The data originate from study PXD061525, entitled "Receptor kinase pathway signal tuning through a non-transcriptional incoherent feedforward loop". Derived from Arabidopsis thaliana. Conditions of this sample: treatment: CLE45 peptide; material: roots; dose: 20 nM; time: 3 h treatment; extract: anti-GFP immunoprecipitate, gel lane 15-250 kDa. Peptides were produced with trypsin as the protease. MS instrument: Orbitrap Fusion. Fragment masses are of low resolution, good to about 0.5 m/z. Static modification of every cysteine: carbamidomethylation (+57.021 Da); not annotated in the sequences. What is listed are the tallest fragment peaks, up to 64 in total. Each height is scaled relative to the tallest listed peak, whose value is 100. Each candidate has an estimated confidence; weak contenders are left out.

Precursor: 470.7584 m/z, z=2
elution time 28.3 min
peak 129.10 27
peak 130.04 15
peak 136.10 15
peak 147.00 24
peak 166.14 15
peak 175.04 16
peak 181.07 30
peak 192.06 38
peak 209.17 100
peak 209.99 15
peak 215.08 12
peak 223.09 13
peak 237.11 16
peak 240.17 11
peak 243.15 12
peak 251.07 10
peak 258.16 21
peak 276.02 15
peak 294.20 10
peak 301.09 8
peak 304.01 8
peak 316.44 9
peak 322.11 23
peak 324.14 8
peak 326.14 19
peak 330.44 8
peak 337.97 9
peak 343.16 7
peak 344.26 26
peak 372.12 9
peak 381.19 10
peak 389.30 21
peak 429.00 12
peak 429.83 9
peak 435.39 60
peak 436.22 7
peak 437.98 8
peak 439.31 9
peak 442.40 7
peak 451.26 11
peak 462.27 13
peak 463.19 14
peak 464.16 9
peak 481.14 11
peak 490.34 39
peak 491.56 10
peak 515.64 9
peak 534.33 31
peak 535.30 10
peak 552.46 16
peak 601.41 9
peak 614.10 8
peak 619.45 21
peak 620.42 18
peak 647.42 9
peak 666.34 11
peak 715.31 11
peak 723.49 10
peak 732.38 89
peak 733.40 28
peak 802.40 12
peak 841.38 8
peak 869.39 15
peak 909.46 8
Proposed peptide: AHIETLEK - confident
Modifications: none; Chemical formula: C41H69N11O14; Matched intensity: 55%; Bond coverage: 7 of 7; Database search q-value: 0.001
Interpreted peaks:
peak 129.10 27 "y1-H2O"
peak 130.04 15 "none"
peak 136.10 15 "none"
peak 147.00 24 "y1"
peak 166.14 15 "none"
peak 175.04 16 "none"
peak 181.07 30 "a2"
peak 192.06 38 "none"
peak 209.17 100 "b2"
peak 209.99 15 "none"
peak 215.08 12 "none"
peak 223.09 13 "none"
peak 237.11 16 "none"
peak 240.17 11 "none"
peak 243.15 12 "none"
peak 251.07 10 "none"
peak 258.16 21 "y2-H2O"
peak 276.02 15 "y2"
peak 294.20 10 "a3"
peak 301.09 8 "none"
peak 304.01 8 "b3-H2O"
peak 316.44 9 "none"
peak 322.11 23 "b3"
peak 324.14 8 "b6-H2O²⁺"
peak 326.14 19 "none"
peak 330.44 8 "none"
peak 337.97 9 "none"
peak 343.16 7 "none"
peak 344.26 26 "none"
peak 372.12 9 "none"
peak 381.19 10 "none"
peak 389.30 21 "y3"
peak 429.00 12 "none"
peak 429.83 9 "none"
peak 435.39 60 "y7²⁺"
peak 436.22 7 "none"
peak 437.98 8 "none"
peak 439.31 9 "none"
peak 442.40 7 "none"
peak 451.26 11 "b4"
peak 462.27 13 "none"
peak 463.19 14 "none"
peak 464.16 9 "none"
peak 481.14 11 "none"
peak 490.34 39 "y4"
peak 491.56 10 "none"
peak 515.64 9 "none"
peak 534.33 31 "b5-H2O"
peak 535.30 10 "b5-H2O 13C"
peak 552.46 16 "b5"
peak 601.41 9 "none"
peak 614.10 8 "none"
peak 619.45 21 "y5"
peak 620.42 18 "none"
peak 647.42 9 "b6-H2O"
peak 666.34 11 "none"
peak 715.31 11 "none"
peak 723.49 10 "none"
peak 732.38 89 "y6"
peak 733.40 28 "y6 13C"
peak 802.40 12 "none"
peak 841.38 8 "none"
peak 869.39 15 "y7"
peak 909.46 8 "none"